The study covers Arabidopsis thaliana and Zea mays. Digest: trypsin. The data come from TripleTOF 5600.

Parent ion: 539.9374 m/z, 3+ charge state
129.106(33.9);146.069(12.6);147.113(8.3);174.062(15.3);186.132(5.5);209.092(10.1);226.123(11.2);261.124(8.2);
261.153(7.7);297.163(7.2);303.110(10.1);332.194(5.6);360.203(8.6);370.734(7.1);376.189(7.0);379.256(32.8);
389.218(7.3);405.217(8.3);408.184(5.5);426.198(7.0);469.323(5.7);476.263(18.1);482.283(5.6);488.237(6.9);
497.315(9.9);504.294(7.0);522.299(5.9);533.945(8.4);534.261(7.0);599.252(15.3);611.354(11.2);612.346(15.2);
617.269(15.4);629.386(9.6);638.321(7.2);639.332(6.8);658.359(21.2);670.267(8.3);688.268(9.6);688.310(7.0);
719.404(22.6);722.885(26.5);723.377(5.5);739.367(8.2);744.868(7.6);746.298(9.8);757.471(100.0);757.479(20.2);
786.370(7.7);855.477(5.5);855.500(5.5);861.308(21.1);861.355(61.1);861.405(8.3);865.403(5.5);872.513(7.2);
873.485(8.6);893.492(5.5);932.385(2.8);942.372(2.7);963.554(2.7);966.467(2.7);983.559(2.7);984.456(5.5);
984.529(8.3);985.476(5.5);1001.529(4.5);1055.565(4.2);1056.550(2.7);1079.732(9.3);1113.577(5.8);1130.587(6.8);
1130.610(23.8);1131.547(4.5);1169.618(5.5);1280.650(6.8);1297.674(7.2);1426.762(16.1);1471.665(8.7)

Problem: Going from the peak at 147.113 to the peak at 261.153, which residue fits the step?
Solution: A difference of 114.040 is observed; it matches asparagine (N), residue mass 114.043.

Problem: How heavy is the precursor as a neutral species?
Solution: The value is 1616.790 Da, the product of (m/z − 1.00728) and 3.

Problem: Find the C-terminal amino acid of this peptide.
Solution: Lysine (K)

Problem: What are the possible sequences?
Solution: [Acetyl]-MEGKEEDVRLGANK
Estimated probability: 99%

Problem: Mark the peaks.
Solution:
147.113  y1
261.153  y2
332.194  y3
389.218  y4
757.471  y7
872.513  y8
1001.529  y9
1130.587  y10
658.359  y12^2
722.885  y13^2
174.062  b1
303.110  b2
488.237  b4
617.269  b5
746.298  b6
861.308  b7
1471.665  b13
129.106  y1-H2O
370.734  y7-NH3^2
855.477  y8-NH3
983.559  y9-H2O
984.529  y9-NH3
1113.577  y10-NH3
1297.674  y12-H2O
1426.762  y13-H2O
599.252  b5-H2O
942.372  b8-H2O
146.069  a1
533.945  precursor-H2O^3
534.261  precursor-NH3^3
723.377  y13^2 isotope

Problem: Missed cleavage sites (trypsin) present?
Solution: Missed sites: 2, after K4 and R9.